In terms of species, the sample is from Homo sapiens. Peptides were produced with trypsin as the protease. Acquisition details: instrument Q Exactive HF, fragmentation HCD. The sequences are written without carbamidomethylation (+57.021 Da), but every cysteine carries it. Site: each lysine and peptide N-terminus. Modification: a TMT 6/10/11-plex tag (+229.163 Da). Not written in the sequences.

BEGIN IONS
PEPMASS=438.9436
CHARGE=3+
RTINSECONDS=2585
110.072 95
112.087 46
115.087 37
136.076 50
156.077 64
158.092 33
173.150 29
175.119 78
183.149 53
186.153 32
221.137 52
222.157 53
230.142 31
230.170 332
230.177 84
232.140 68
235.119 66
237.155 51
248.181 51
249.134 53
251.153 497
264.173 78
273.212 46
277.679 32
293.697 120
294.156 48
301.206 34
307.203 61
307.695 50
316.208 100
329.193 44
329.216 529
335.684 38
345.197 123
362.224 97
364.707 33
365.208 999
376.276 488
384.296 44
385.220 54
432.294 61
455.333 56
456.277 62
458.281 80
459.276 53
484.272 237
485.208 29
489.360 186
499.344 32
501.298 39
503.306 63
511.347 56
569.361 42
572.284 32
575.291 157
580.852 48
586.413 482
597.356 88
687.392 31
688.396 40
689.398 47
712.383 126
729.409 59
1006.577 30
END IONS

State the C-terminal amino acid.
Lysine, written K.

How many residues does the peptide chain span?
7 residues in total.

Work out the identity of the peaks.
376.276,y1
489.360,y2
586.413,y3
345.197,b1
501.298,b2
251.153,b2 2+
307.695,b3 2+
729.409,b4
365.208,b4 2+
484.272,b2-NH3
597.356,b3-NH3
712.383,b4-NH3
385.220,int RLD
112.087,immonium R-NH3
230.170,tag ion

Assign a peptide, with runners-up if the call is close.
DRLDPLK (99%)

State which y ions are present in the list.
y1, y2 and y3.